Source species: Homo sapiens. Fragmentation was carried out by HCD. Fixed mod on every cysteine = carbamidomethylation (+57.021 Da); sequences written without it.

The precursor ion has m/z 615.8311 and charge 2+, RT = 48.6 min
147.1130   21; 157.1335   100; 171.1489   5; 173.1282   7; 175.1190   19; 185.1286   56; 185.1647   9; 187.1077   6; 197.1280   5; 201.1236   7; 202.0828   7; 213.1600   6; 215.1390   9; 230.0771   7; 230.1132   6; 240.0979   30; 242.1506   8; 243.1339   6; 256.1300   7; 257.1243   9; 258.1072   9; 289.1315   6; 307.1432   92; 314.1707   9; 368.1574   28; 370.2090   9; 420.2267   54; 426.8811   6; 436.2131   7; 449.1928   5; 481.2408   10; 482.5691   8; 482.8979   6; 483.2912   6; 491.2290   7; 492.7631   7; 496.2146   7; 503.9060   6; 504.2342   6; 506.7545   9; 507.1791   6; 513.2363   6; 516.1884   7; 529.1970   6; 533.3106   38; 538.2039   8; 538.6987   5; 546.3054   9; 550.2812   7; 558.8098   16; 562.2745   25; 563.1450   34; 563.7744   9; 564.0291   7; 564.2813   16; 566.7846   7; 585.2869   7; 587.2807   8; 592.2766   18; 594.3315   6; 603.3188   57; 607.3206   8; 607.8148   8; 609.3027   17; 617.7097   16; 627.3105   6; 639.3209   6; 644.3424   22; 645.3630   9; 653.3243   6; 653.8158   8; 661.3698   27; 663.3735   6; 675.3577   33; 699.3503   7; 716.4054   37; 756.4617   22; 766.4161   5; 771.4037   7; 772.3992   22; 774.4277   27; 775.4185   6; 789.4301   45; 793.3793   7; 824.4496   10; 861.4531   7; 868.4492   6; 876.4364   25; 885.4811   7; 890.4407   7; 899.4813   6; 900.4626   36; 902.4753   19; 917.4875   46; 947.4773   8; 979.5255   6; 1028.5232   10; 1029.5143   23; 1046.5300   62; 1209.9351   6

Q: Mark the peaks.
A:
  147.1130 y1
  307.1432 y2
  420.2267 y3
  533.3106 y4
  661.3698 y5
  789.4301 y6
  917.4875 y7
  1046.5300 y8
  185.1286 b2
  314.1707 b3
  289.1315 y2-H2O
  644.3424 y5-NH3
  772.3992 y6-NH3
  900.4626 y7-NH3
  1028.5232 y8-H2O
  157.1335 a2
  607.3206 p-NH3^2
  215.1390 internal-LE-CO
  230.1132 internal-EQ-CO
  240.0979 internal-EQ-H2O
  242.1506 internal-QL
  243.1339 internal-LE
  257.1243 internal-QQ
  258.1072 internal-EQ
  370.2090 internal-QQL
  483.2912 internal-QQLI

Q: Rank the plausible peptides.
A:
  ALEQQQLICK 0.99

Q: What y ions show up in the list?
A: y1, y2, y3, y4, y5, y6, y7 and y8.